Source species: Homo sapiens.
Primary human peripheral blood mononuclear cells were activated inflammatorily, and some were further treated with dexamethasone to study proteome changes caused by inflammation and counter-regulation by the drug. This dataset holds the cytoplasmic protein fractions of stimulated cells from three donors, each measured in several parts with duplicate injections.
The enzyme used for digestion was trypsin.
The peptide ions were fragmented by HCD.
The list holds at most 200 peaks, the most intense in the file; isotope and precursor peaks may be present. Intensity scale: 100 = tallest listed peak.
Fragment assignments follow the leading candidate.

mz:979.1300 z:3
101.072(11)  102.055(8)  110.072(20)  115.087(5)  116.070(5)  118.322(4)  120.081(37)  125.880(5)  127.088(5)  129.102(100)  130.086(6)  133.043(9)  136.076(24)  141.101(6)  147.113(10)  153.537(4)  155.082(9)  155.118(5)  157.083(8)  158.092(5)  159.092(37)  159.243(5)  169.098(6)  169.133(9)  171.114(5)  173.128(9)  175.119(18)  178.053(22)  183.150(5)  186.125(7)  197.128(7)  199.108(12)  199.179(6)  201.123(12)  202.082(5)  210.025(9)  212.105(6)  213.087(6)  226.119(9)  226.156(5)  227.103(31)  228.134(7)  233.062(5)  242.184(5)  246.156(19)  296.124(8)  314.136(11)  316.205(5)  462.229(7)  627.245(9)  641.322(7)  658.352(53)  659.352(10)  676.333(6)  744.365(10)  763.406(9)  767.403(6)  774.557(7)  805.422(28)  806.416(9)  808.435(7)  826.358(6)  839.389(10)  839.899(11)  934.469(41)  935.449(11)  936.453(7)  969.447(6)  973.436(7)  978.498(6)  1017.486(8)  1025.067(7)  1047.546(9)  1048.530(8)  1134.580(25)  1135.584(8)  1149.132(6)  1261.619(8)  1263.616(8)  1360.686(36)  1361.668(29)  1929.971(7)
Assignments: 175.119 -> y1+ +R, 246.156 -> y2+ +A, 462.229 -> y4+ +SE, 658.352 -> y6+ +PV, 805.422 -> y7+ +F, 934.469 -> y8+ +E, 1047.546 -> y9+ +I, 1134.580 -> y10+ +S, 1263.616 -> y11+ +E, 1360.686 -> y12+ +P, 158.092 -> y1-NH3+, 641.322 -> y6-NH3+, 133.043 -> a1+, 296.124 -> int(PES-H2O), 314.136 -> int(PES), 102.055 -> imm. E, 120.081 -> imm. F, 659.352 -> y6+ iso1, 1135.584 -> y10+ iso1
Candidate sequences: {"C(+57.02)DLKENLLKDN(+0.98)C(+57.02)APESIEFPVSEAR": "possible", "C(+57.02)DLKEN(+0.98)LLKDNC(+57.02)APESIEFPVSEAR": "unlikely"}
Positional isomers that this scan does not fully resolve.
From protein: Integrin beta-3 (ITGB3, P05106)
Protein positions: 64-88